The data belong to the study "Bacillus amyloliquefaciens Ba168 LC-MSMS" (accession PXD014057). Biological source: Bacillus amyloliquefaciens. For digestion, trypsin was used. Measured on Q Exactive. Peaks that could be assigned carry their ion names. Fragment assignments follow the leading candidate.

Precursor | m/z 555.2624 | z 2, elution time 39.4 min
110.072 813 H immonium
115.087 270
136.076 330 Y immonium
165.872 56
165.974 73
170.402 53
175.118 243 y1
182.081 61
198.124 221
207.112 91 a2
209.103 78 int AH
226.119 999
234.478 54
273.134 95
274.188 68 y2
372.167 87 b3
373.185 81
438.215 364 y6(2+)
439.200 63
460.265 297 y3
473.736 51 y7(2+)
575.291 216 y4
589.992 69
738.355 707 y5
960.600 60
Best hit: YAHYDWVR
Match confidence: very strong
Other possibilities: nothing close
Precursor mass error: +1.1 ppm; Share of listed intensity explained: 61%; Backbone bonds with an ion: 7 of 7; Measured neutral mass: 1108.510 Da; Cleavage: one end was not made by the enzyme